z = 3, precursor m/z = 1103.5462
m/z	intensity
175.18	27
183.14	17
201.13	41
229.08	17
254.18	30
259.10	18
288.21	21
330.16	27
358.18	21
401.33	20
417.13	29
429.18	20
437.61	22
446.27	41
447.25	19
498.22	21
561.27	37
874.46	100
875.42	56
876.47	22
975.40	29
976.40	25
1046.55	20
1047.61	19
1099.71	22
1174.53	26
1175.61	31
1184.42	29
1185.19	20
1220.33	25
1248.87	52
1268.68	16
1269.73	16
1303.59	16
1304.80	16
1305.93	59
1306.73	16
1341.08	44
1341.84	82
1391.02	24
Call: LSAEEVANGAGLRPGLLDELEAGATPTDDEAAR, probability 90%
PTMs: none; Formula: C138H226N40O54; Monoisotopic mass: 3307.6168 Da; Bonds covered: 13 of 32; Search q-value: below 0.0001; Taxon: Mycolicibacterium smegmatis; Observed mass: 3307.617 Da; Residues the ladder does not order: L1-S2, A3-E4, E5-V6, A7-A10, G11-R13, P14-L20, A22-G23, P26-D28, E30-A32
Peak identities: y8 at 874.46; y8 M+1 at 875.42; y27^2 at 1341.08; b2 at 201.13; y4 at 446.27; y5 at 561.27; b3-H2O at 254.18; y23^2 at 1184.42; y9 at 975.40; y1 at 175.18; y12 at 1174.53; b4 at 401.33; y10 at 1046.55; y4-NH3 at 429.18; b2-H2O at 183.14; y2-NH3 at 229.08; b13 at 1268.68; y13 at 1303.59

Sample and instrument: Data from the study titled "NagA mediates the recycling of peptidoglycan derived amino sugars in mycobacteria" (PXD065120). The specimen is from Mycolicibacterium smegmatis. Conditions of this sample: material: whole cells; medium: Middlebrook 7H9; time: mid-exponential phase (OD600 0.8); genotype: wild type. The digesting enzyme was trypsin. Acquisition was done on Orbitrap Fusion. Fragments were measured at unit resolution, so match them within 0.5 m/z.